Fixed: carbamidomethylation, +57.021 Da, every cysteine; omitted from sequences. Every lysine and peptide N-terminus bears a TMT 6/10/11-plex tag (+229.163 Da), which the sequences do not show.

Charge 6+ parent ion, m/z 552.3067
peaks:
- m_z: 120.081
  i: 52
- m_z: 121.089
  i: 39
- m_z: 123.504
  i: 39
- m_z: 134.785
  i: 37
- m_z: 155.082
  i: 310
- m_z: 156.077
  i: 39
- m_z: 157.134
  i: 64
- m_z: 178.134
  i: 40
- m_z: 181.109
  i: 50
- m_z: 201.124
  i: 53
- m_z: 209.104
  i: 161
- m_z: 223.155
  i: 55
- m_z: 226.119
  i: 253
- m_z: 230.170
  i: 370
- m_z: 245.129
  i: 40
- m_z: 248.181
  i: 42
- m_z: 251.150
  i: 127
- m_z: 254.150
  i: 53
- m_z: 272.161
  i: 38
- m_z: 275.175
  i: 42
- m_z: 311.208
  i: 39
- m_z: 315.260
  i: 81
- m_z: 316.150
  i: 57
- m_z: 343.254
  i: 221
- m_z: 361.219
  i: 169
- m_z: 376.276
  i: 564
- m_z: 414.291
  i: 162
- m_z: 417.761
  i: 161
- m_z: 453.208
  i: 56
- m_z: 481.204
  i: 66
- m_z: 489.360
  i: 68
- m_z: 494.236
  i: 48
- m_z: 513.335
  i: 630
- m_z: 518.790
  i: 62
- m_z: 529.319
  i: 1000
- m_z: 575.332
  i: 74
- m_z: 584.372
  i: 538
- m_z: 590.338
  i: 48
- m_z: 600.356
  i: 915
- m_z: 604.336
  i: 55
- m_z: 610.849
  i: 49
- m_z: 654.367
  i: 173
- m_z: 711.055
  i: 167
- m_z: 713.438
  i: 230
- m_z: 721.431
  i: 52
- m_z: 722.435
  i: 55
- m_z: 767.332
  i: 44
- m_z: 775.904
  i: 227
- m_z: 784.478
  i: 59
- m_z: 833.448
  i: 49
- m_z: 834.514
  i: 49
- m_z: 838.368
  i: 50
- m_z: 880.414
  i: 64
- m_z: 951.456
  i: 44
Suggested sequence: IADALASAAGHLDDLPGALSALSDLHAHK, 99%
Modifications: only the fixed ones; Elemental formula: C140[13C]8H240N38[15N]2O45; Share of listed intensity explained: 87%; Cleavages seen: 17 of 28; From protein: Alpha-globin (Hbat1, A8DUV1); Protein positions: 63-91; Taxon: Mus musculus; Residues whose order the peaks leave open: S7-H11, L12-D14, L15-L19, S23-D24
Identified fragments: 376.276 is y1, 513.335 is y2, 584.372 is y3, 721.431 is y4, 361.219 is y4^2+, 834.514 is y5, 417.761 is y5^2+, 518.790 is y7^2+, 575.332 is y8^2+, 610.849 is y9^2+, 654.367 is y10^2+, 343.254 is b1, 414.291 is b2, 529.319 is b3, 600.356 is b4, 713.438 is b5, 784.478 is b6, 604.336 is b11^2+, 775.904 is b14^2+, 315.260 is a1, 155.082 is internal PG, 181.109 is internal HA-CO, 201.124 is internal LS, 209.104 is internal HA, 223.155 is internal HL-CO, 226.119 is internal PGA, 251.150 is internal HL, 254.150 is internal LAS-H2O, 272.161 is internal LAS, 316.150 is internal LSD, 453.208 is internal SDLH, 481.204 is internal HLDD, 230.170 is tag ion

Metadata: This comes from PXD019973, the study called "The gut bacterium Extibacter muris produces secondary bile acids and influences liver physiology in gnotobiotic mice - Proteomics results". This sample is of Mus musculus origin. Recorded for this sample: material: liver. The digest was prepared with trypsin. Spectrometer: Q Exactive HF.